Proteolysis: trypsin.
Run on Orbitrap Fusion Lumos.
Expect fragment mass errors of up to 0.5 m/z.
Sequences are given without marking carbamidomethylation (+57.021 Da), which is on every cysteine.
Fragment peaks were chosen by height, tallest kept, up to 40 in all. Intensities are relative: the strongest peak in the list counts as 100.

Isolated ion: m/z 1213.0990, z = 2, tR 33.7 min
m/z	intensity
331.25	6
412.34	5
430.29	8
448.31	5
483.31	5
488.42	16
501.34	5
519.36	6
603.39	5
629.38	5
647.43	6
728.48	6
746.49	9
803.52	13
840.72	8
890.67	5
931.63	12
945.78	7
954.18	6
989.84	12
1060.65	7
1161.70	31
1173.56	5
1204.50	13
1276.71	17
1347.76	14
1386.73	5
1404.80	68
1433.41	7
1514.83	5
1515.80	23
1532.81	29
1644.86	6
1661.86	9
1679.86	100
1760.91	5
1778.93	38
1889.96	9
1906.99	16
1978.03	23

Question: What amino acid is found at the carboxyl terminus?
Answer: The residue is arginine (R).

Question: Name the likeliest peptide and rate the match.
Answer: SSSSVAQVFQGADTEKSLDELAR
ID confidence: almost certain, 99%

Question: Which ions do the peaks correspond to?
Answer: y4 (488.42); y5 (603.39); y7 (803.52); y8 (931.63); y10 (1161.70); y11 (1276.71); y12 (1347.76); y13 (1404.80); y14 (1532.81); y15 (1679.86); y15++ (840.72); y16 (1778.93); y17 (1906.99); y17++ (954.18); y18 (1978.03); y18++ (989.84); b5 (448.31); b6 (519.36); b7 (647.43); b8 (746.49); y13-H2O (1386.73); y14-H2O (1514.83); y14-NH3 (1515.80); y15-H2O (1661.86); y16-H2O (1760.91); y17-NH3 (1889.96); b4-H2O (331.25); b5-H2O (430.29); b6-H2O (501.34); b7-H2O (629.38); b8-H2O (728.48); precursor-H2O++ (1204.50)

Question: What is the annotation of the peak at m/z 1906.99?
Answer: Assignment for m/z 1906.99: y17, i.e. the last 17 residues (QVFQGADTEKSLDELAR), charge 1+.

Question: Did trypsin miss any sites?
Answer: Missed sites: 1, after K16.